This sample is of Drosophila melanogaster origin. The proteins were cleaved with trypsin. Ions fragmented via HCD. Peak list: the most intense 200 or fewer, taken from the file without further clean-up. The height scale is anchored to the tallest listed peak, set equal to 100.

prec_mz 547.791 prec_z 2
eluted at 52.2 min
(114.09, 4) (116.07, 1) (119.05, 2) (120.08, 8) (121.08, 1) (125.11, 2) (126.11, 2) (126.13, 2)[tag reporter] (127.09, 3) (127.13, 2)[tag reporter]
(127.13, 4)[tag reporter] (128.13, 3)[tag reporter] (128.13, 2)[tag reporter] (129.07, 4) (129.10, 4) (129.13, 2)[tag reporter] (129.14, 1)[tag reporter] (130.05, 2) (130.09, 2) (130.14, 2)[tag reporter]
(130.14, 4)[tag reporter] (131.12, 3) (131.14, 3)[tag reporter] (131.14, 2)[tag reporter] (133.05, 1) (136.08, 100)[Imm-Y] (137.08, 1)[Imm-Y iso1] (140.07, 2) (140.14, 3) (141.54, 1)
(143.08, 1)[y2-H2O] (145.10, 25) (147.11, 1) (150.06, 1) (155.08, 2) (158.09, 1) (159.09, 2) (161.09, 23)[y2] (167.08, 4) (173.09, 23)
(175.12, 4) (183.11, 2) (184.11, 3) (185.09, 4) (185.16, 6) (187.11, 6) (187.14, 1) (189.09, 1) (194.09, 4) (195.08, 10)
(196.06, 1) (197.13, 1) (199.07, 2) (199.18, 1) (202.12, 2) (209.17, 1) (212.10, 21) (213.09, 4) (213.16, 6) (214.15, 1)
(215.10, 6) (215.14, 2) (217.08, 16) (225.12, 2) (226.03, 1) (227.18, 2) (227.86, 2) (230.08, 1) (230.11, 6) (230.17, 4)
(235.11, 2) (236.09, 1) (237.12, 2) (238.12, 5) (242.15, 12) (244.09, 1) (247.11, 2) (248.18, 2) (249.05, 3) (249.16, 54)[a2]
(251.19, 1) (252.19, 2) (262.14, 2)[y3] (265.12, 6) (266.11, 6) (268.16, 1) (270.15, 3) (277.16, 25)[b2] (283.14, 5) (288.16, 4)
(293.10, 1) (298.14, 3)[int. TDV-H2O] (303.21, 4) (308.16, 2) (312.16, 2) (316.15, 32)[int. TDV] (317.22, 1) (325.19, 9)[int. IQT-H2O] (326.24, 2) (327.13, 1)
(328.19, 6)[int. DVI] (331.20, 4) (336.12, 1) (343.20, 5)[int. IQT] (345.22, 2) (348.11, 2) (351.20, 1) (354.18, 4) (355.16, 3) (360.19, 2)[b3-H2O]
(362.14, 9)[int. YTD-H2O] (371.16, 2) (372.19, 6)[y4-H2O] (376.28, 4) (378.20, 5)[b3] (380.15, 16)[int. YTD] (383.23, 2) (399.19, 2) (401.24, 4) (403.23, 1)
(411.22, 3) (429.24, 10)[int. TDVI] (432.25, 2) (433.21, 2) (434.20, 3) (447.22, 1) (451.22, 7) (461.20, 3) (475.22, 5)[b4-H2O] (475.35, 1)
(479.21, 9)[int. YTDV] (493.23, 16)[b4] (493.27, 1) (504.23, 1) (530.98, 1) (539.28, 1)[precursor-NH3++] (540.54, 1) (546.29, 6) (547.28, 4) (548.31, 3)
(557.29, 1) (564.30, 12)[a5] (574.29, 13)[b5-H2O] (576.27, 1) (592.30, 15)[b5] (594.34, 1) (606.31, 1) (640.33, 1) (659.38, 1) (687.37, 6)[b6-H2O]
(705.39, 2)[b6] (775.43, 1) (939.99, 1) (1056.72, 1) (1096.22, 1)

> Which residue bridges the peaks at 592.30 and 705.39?
The match is leucine or isoleucine (L/I): gap 113.09, residue mass 113.08.

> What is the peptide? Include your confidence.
{"LYTDVIQTAA": 0.99}

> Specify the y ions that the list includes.
y2 and y3.

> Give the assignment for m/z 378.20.
The ion b3 accounts for m/z 378.20: the first 3 residues (LYT), charge 1+.